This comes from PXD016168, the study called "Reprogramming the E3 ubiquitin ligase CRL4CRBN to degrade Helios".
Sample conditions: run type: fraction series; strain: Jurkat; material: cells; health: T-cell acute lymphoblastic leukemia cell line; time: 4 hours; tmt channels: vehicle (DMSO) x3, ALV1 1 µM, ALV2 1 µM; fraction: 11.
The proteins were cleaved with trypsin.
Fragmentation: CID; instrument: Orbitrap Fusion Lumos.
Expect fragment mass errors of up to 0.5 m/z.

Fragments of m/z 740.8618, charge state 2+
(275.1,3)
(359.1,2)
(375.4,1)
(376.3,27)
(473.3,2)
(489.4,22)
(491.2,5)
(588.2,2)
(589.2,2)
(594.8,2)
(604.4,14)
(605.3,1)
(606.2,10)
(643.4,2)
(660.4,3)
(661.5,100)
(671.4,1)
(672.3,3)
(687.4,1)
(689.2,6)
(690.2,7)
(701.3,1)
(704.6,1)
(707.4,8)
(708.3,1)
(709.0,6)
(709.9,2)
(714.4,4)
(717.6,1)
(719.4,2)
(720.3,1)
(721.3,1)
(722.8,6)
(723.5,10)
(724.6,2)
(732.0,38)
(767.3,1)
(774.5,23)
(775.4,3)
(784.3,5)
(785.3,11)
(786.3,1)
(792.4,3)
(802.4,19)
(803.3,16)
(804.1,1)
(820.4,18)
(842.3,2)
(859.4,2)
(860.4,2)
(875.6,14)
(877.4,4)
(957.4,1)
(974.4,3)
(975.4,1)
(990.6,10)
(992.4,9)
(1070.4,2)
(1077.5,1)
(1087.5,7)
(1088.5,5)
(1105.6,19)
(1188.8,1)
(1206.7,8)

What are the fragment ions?
376.3 (y1+ +K[+229.1629]), 489.4 (y2+ +L), 604.4 (y3+ +D), 661.5 (y4+ +G), 774.5 (y5+ +I), 875.6 (y6+ +T), 990.6 (y7+ +D), 1206.7 (y9+ +TD), 275.1 (b2+ +C[+57.0215]N), 491.2 (b4+ +TD), 606.2 (b5+ +D), 707.4 (b6+ +T), 820.4 (b7+ +I), 877.4 (b8+ +G), 992.4 (b9+ +D), 588.2 (b5-H2O+), 589.2 (b5-NH3+), 689.2 (b6-H2O+), 690.2 (b6-NH3+), 802.4 (b7-H2O+), 859.4 (b8-H2O+), 860.4 (b8-NH3+), 974.4 (b9-H2O+), 1087.5 (b10-H2O+), 792.4 (a7+), 1105.6 (y8+ or b10+), 732.0 (precursor-H2O++), 605.3 (y3+ iso1), 708.3 (b6+ iso1), 775.4 (y5+ iso1)

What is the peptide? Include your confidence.
C[+57.0215]NTDDTIGDLK[+229.1629] - 0.99

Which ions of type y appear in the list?
y1, y2, y3, y4, y5, y6, y7 and y9.

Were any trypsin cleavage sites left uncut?
Missed cleavages: none.